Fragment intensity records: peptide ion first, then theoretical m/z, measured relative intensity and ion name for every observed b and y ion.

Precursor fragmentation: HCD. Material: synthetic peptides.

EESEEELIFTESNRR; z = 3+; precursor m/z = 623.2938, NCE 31
175.1190:7 [y1+]
259.0925:13 [b2+]
331.1725:2 [y5++]
346.1245:3 [b3+]
381.6963:5 [y6++]
455.2305:23 [y7++]
511.7725:25 [y8++]
532.2950:2 [y4+]
568.3146:34 [y9++]
632.8359:60 [y10++]
697.3572:100 [y11++]
761.8784:34 [y12++]
762.3853:30 [y6+]
805.3945:95 [y13++]
869.9158:5 [y14++]

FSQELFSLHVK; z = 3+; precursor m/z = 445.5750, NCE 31
147.1128:24 [y1+]
235.1077:17 [b2+]
246.1812:22 [y2+]
292.1818:8 [y5++]
363.1663:8 [b3+]
365.7159:18 [y6++]
383.2401:37 [y3+]
422.2580:5 [y7++]
486.7793:5 [y8++]
492.2089:31 [b4+]
496.3242:21 [y4+]
583.3562:100 [y5+]
594.3246:14 [y10++]
605.2930:8 [b5+]
730.4246:78 [y6+]
843.5087:24 [y7+]
972.5513:32 [y8+]

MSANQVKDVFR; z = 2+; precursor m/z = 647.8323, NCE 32
175.1190:41 [y1+]
219.0798:31 [b2+]
290.1169:11 [b3+]
322.1874:23 [y2+]
332.6925:1 [y5++]
382.2267:1 [y6++]
404.1598:19 [b4+]
421.2558:70 [y3+]
446.2560:6 [y7++]
503.2774:45 [y8++]
532.2184:18 [b5+]
536.2827:60 [y4+]
538.7960:64 [y9++]
582.3120:86 [y10++]
631.2868:9 [b6+]
664.3777:100 [y5+]
759.3818:1 [b7+]
763.4461:73 [y6+]
891.5047:28 [y7+]
973.4772:4 [b9+]
1005.5476:28 [y8+]
1076.5847:19 [y9+]
1120.5455:3 [b10+]
1163.6167:15 [y10+]